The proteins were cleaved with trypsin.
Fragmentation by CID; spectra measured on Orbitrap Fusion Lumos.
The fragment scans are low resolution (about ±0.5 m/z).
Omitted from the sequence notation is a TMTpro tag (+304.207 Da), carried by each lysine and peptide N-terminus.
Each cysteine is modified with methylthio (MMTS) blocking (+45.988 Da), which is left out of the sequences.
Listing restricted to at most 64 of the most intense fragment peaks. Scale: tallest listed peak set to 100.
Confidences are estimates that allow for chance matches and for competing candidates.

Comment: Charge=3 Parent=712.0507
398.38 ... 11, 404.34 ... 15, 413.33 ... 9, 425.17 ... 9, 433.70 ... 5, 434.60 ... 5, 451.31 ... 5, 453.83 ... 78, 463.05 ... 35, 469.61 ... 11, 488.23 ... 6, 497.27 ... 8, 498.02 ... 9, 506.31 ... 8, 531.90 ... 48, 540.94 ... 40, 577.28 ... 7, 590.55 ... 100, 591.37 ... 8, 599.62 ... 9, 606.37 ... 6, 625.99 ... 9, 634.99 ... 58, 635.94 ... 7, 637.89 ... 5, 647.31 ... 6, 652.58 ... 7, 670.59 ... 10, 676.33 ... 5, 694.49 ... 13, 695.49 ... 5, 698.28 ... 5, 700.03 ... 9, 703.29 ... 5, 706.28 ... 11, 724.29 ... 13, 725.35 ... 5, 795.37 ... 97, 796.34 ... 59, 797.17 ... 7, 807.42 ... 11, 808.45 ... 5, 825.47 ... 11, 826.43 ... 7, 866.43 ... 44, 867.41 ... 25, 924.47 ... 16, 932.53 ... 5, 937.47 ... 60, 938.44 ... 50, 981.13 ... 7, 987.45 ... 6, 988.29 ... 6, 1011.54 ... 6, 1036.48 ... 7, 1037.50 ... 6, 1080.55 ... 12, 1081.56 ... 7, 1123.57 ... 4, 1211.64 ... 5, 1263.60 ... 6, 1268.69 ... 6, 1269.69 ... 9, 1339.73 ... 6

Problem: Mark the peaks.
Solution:
y3: 425.17
y5: 698.28
y6: 795.37
y7: 866.43
y7^2+: 433.70
y8: 937.47
y8^2+: 469.61
y9: 1036.48
y10: 1123.57
b3: 577.28
b4: 724.29
b5: 825.47
b5^2+: 413.33
b6: 924.47
b7: 1011.54
b9^2+: 599.62
b10: 1268.69
b10^2+: 634.99
b11: 1339.73
b11^2+: 670.59
b5-H2O: 807.42
b8-H2O: 1080.55
b8-H2O^2+: 540.94
b9-H2O^2+: 590.55
b10-H2O^2+: 625.99
y6^2+ or y11-H2O^3+: 398.38
y11^3+ or b5-H2O^2+: 404.34
b4 iso1: 725.35
y6 iso1: 796.34
b5 iso1: 826.43
y7 iso1: 867.41

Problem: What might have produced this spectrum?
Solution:
  ANSFTVSSVAAPSWLHR [99%]

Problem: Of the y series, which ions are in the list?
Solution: y3, y5, y6, y7, y8, y9 and y10.

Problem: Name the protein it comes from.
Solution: Vigilin (HDLBP, Q00341), residues 361 to 377.

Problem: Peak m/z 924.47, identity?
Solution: Ion: b6. m/z: 924.47. Corresponds to the first 6 residues (ANSFTV), charge 1+.